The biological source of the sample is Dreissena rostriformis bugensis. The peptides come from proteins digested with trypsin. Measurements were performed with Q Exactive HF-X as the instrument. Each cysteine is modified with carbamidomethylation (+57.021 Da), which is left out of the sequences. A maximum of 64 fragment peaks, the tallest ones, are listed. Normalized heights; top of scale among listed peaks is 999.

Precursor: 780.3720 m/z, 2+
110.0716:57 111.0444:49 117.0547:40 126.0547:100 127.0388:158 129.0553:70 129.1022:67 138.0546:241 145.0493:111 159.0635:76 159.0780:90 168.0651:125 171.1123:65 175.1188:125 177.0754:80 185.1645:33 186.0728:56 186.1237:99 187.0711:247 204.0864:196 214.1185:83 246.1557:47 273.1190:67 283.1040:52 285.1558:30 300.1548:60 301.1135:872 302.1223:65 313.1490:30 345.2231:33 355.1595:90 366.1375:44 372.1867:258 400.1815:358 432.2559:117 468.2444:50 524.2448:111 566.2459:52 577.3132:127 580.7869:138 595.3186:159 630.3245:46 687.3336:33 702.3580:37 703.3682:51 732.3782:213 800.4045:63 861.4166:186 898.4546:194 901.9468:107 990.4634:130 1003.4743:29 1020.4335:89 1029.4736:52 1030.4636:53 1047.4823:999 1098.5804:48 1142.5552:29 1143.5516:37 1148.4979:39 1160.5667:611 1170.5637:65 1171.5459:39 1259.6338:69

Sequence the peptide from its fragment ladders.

The precursor, m/z 780.3720 with charge state 2+, has neutral mass 1558.729 Da.

y series, reading in from the C-terminus, initial value water plus a proton (19.018):
y1 175.1188: +156.1010 = R
y2 246.1557: +71.0369 = A
y3 345.2231: +99.0674 = V
y4 432.2559: +87.0328 = S
y5 595.3186: +163.0627 = Y
y6 732.3782: +137.0596 = H
y7 861.4166: +129.0384 = E
y8 990.4634: +129.0468 = E
y9 1047.4823: +57.0189 = G
y10 1160.5667: +113.0844 = L/I
y11 1259.6338: +99.0671 = V
MH+ - last y ion: 300.10 = perhaps H + Y, or N + W (order unknown)

b fragments, read from the N-terminus, starting with one proton (1.007):
b(n) 187.0711: +186.0638 = perhaps W, or A + D, or E + G (order unknown)
b(n) 301.1135: +114.0424 = N
b(n) 400.1815: +99.0680 = V

Reading, N- to C-terminus: (186.0638 Da)NVLGEEHYSVAR (unresolved stretches are given as masses). L stands for leucine or isoleucine, which have the same mass.

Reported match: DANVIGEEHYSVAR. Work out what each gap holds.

186.0638 Da is DA, whose residues add up to 186.064.
Calculated mass 1558.738 Da; observed 1558.729 Da.

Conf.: 0.99
Interpreted peaks: 175.1188 -> y1 | 246.1557 -> y2 | 345.2231 -> y3 | 432.2559 -> y4 | 595.3186 -> y5 | 732.3782 -> y6 | 861.4166 -> y7 | 990.4634 -> y8 | 1047.4823 -> y9 | 524.2448 -> y9^2 | 1160.5667 -> y10 | 580.7869 -> y10^2 | 1259.6338 -> y11 | 630.3245 -> y11^2 | 187.0711 -> b2 | 301.1135 -> b3 | 400.1815 -> b4 | 577.3132 -> y5-H2O | 1029.4736 -> y9-H2O | 1030.4636 -> y9-NH3 | 1142.5552 -> y10-H2O | 283.1040 -> b3-H2O | 159.0780 -> a2 | 273.1190 -> a3 | 372.1867 -> a4 | 171.1123 -> int. IG | 186.1237 -> int. NV-CO | 214.1185 -> int. NV | 285.1558 -> int. ANV | 300.1548 -> int. IGE | 110.0716 -> immonium H | 1143.5516 -> y10-H2O 13C